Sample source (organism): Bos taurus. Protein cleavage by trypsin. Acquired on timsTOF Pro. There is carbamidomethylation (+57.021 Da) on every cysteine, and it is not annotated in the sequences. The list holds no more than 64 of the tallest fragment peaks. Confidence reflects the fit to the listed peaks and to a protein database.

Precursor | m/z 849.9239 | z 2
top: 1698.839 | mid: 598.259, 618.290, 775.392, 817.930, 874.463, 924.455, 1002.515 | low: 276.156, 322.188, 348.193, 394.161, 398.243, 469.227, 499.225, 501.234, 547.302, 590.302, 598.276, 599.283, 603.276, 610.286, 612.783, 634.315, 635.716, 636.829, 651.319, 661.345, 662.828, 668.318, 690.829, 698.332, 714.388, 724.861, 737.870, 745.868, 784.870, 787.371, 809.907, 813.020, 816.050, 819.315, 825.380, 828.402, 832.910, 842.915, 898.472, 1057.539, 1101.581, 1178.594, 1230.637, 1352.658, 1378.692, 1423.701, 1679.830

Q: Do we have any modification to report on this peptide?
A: Yes, the peptide carries oxidation on M4.

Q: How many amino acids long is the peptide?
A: Length: 16 residues.

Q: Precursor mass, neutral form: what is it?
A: 1697.833 Da; that is (m/z − 1.00728) times 2.

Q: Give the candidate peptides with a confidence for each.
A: AHLM[Oxidation]EVQVNGGTVAEK
P(correct): 99%
Alternative assignments: none in contention

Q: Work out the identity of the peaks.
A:
276.156  y2
322.188  b3
469.227  b4
547.302  y5
598.259  b5
618.290  b12-H2O++
661.345  y7
668.318  b13-NH3++
745.868  y14++
775.392  y8
817.930  precursor-CH4SO++
825.380  b7
874.463  y9
924.455  b8
1002.515  y10
1101.581  y11
1230.637  y12
1352.658  b13
1423.701  b14
1698.839  precursor